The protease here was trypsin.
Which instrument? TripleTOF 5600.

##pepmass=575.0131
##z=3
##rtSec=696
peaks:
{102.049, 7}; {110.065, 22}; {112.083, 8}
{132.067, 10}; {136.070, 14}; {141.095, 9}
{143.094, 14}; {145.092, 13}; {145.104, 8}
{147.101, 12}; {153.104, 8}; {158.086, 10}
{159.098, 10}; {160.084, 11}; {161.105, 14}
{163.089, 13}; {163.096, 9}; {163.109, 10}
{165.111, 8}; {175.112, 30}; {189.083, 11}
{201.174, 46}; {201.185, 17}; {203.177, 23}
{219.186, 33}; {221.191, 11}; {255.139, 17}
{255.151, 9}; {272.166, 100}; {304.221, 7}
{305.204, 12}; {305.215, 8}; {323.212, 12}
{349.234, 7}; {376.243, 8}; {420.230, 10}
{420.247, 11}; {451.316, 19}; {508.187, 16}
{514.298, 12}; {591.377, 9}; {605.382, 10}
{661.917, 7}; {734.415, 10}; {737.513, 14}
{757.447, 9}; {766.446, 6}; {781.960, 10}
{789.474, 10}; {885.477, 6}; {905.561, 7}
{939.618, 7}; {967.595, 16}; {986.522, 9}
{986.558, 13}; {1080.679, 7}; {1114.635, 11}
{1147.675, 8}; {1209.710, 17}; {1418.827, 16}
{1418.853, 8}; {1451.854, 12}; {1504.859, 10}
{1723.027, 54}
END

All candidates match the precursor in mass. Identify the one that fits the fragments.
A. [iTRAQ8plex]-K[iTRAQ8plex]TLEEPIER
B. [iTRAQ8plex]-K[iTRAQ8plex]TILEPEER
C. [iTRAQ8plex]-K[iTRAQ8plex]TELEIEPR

(C)
Matches among the b and y ions: 6 for A, 3 for B and 10 for C.

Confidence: very strong
Fragment annotation:
272.166: y2
305.215: cleaved tag
514.298: y4
661.917: b6^2
737.513: b1
766.446: b8-17^2
885.477: y7
939.618: a3
967.595: b3
986.522: y8
1080.679: b4
1209.710: b5
1451.854: b7
1723.027: precursor